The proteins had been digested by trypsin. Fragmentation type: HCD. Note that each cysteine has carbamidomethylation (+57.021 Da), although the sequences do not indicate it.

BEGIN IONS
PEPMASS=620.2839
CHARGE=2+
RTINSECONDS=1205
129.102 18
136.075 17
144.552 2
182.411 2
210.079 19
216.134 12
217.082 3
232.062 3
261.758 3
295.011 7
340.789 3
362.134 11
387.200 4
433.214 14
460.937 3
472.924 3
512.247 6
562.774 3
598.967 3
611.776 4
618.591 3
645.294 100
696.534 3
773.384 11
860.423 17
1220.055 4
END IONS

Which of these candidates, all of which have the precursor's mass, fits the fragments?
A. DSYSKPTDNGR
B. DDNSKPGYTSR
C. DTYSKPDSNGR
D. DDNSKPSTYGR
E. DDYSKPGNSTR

Choice C, DTYSKPDSNGR. Counting the matched b and y ions gives 1 for A, 1 for B, 8 for C, 1 for D and 1 for E.

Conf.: almost certain
Assignments: 433.214 -> y4, 645.294 -> y6 +PD, 773.384 -> y7 +K, 387.200 -> y7(2+), 860.423 -> y8 +S, 512.247 -> y9(2+) +Y, 562.774 -> y10(2+) +T, 217.082 -> b2 +DT, 362.134 -> b3-18, 611.776 -> p-17(2+), 216.134 -> internal-SK, 136.075 -> immonium Y